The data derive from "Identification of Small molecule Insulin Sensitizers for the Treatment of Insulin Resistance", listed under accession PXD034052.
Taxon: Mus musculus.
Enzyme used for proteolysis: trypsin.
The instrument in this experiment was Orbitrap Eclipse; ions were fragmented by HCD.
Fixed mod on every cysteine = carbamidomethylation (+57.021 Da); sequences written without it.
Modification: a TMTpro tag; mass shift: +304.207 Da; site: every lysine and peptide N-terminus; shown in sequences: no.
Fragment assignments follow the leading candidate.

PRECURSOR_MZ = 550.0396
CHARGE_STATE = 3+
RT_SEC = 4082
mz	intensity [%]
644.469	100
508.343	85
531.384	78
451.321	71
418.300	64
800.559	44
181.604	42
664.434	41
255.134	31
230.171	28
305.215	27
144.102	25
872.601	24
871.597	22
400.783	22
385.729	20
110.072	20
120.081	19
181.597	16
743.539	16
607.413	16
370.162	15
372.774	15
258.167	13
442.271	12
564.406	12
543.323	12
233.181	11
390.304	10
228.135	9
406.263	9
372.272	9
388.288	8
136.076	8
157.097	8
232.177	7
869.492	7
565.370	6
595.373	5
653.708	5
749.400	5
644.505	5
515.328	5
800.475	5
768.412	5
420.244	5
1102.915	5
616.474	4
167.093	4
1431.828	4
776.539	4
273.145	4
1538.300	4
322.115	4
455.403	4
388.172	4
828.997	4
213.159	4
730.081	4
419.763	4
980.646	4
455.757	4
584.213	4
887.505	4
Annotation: y1 +K (451.32), y2 +G (508.34), y3 +V (607.41), y4 +G (664.43), b1 +L (418.30), b2 +I (531.38), b3 +I (644.47), b4 +V (743.54), b5 +G (800.56), b6 +A (871.60), a1 (390.30), a3 (616.47), internal VG (157.10), internal IV (213.16), internal VGA (228.14), cleaved tag (305.22), b6 M+1 (872.60)
Likeliest peptide: LIIVGALGVGK
How sure: secure, 99%
Mods: only the fixed ones
Molecular formula: C65[13C]14H140N14[15N]4O18
Theoretical neutral mass: 1647.0944 Da
Explained intensity: 57%
Cleavages seen: 10 of 10
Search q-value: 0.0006
Protein's organism: Mus musculus
Stretches of unproven order: none